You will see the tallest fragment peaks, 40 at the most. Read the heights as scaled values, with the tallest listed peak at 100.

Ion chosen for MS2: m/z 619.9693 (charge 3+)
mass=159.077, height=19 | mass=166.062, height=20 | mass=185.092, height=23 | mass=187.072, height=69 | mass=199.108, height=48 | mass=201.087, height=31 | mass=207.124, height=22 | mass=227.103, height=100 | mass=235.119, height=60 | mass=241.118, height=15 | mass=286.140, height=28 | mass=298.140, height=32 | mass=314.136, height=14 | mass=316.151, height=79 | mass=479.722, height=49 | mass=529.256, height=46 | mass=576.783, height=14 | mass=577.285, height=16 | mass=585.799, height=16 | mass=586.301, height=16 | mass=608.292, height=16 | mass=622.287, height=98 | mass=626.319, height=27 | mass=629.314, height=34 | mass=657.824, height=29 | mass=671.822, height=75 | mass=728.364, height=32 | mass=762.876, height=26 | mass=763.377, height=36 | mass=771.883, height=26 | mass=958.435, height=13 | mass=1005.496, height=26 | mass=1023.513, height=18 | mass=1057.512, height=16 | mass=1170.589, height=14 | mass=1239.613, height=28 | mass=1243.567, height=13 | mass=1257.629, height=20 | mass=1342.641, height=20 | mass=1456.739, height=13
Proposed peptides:
#1 DAVPHPRFYC(+57.02)VLSPEA (highly likely)
PTMs: carbamidomethylation on C10 | Molecular formula: C84H124N22O24S | Measured neutral mass: 1856.886 Da | Cleavage: one end was not made by the enzyme | Residues the ladder does not order: D1-A2, P4-C10, P14-A16
Fragment annotation: 316.15 = y3, 187.07 = b2, 286.14 = b3, 1243.57 = b10, 622.29 = b10++, 1342.64 = b11, 671.82 = b11++, 728.36 = b12++, 771.88 = b13++, 201.09 = y2-H2O, 298.14 = y3-H2O, 762.88 = b13-H2O++, 159.08 = a2, 185.09 = internal SP, 199.11 = internal PE-CO, 207.12 = internal PH-CO, 227.10 = internal PE, 235.12 = internal PH, 314.14 = internal SPE, 763.38 = b13-H2O++ 13C

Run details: Digestion of the proteins employed Asp-N. Spectra were recorded on Orbitrap Exploris 480 using HCD fragmentation.